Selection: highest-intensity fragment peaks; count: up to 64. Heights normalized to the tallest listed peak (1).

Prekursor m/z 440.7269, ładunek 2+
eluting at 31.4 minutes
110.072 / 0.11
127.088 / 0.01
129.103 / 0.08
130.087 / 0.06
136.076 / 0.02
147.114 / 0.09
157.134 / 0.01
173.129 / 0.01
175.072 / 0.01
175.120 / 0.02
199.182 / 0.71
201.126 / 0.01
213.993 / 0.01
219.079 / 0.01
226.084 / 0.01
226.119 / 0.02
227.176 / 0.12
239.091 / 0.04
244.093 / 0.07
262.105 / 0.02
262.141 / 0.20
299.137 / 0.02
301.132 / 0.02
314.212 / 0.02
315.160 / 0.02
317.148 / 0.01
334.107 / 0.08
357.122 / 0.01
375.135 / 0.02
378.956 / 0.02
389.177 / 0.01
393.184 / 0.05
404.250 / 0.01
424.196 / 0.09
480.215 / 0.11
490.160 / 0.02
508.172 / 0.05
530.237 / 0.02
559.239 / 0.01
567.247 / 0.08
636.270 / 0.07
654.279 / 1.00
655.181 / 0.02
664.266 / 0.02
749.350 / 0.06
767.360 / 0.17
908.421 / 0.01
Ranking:
- LLSSSMDK | 99%
PTMs: none; Chemical formula: C36H65N9O14S; Calculated monoisotopic mass: 879.4372 Da; Error: +2.4 ppm; Matched intensity: 83%; From protein: WD repeat-containing protein 44 (WDR44, Q5JSH3); Location: 621-628; Measured neutral mass: 879.439 Da; Order taken from the database: none
Fragment assignments:
110.072 / 0.11 = n/a
127.088 / 0.01 = n/a
129.103 / 0.08 = y(1)-H2O
130.087 / 0.06 = y(1)-NH3
136.076 / 0.02 = n/a
147.114 / 0.09 = y(1)
157.134 / 0.01 = n/a
173.129 / 0.01 = int LS-CO
175.072 / 0.01 = int SS
175.120 / 0.02 = n/a
199.182 / 0.71 = a(2)
201.126 / 0.01 = int LS
213.993 / 0.01 = n/a
219.079 / 0.01 = int SM
226.084 / 0.01 = n/a
226.119 / 0.02 = n/a
227.176 / 0.12 = b(2)
239.091 / 0.04 = n/a
244.093 / 0.07 = int SSS-H2O
262.105 / 0.02 = int SSS
262.141 / 0.20 = y(2)
299.137 / 0.02 = n/a
301.132 / 0.02 = n/a
314.212 / 0.02 = b(3)
315.160 / 0.02 = n/a
317.148 / 0.01 = n/a
334.107 / 0.08 = int SMD
357.122 / 0.01 = n/a
375.135 / 0.02 = n/a
378.956 / 0.02 = n/a
389.177 / 0.01 = n/a
393.184 / 0.05 = y(3)
404.250 / 0.01 = n/a
424.196 / 0.09 = n/a
480.215 / 0.11 = y(4)
490.160 / 0.02 = n/a
508.172 / 0.05 = n/a
530.237 / 0.02 = n/a
559.239 / 0.01 = n/a
567.247 / 0.08 = y(5)
636.270 / 0.07 = y(6)-H2O
654.279 / 1.00 = y(6)
655.181 / 0.02 = n/a
664.266 / 0.02 = n/a
749.350 / 0.06 = y(7)-H2O
767.360 / 0.17 = y(7)
908.421 / 0.01 = n/a

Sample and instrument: The sample material stems from Homo sapiens. MS/MS fragmentation: HCD.